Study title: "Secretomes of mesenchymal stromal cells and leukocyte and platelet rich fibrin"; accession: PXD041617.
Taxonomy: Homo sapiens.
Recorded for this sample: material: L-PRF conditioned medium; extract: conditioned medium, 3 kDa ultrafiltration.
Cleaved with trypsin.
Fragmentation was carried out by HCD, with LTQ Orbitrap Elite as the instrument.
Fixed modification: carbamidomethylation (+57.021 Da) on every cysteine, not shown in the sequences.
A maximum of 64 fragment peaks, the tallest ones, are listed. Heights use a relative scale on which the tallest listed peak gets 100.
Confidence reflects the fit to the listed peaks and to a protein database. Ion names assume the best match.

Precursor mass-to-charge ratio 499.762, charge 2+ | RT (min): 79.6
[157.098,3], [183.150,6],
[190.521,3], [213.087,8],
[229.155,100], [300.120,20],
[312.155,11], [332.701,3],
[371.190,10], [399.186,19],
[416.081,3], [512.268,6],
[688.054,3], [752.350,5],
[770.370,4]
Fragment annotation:
229.16: y2
300.12: b3
399.19: b4
512.27: b5
770.37: b8
752.35: b8-H2O
157.10: a2
371.19: a4
213.09: int. PD
312.16: int. PDV
Rank 1: SPDVINGSPI [80%]